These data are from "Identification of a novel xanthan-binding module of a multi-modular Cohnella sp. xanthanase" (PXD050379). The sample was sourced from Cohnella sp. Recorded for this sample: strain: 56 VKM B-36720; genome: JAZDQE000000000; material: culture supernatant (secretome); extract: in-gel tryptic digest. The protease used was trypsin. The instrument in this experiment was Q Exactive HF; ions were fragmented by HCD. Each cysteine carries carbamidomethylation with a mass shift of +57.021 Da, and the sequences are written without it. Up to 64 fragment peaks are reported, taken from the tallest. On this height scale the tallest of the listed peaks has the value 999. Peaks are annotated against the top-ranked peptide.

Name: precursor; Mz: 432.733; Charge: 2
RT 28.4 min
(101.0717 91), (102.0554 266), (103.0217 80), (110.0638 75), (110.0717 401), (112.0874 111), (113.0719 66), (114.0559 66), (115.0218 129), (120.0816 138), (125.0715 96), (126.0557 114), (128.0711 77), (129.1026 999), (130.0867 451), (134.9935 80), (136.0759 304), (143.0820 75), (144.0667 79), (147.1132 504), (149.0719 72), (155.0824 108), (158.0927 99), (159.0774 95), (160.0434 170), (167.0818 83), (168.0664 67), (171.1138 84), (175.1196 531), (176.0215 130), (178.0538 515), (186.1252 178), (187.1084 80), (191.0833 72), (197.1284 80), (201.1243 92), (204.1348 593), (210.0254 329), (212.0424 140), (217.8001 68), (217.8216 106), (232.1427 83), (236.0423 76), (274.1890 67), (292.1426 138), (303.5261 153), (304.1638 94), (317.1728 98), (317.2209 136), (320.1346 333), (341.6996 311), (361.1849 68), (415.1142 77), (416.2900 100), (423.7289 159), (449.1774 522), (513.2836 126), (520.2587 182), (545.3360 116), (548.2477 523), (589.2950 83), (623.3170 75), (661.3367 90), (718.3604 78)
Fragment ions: y1 +K (147.1132), y2 +G (204.1348), y3 +I (317.2209), y4 +V (416.2900), y5 +E (545.3360), y6^2+ +H (341.6996), b3 +(pyro)-QAH (320.1346), b4 +E (449.1774), b5 +V (548.2477), b6 +I (661.3367), b7 +G (718.3604), y1-18 (129.1026), y1-17 (130.0867), y2-18 (186.1252), y2-17 (187.1084), a2 (155.0824), a3 (292.1426), precursor-18^2+ (423.7289), internal IG (171.1138), imm(Q) (101.0717), imm(E) (102.0554), imm(H) (110.0717)
Top hit: (pyro)-QAHEVIGK 99%
Modifications: cyclisation to pyroglutamate on the N-terminus
Formula: C38H61N11O12
Monoisotopic mass: 863.4501 Da
Explained intensity: 54%
Cleavages seen: 6 of 7
Precursor neutral mass: 863.451 Da
Stretches of unproven order: Q1-A2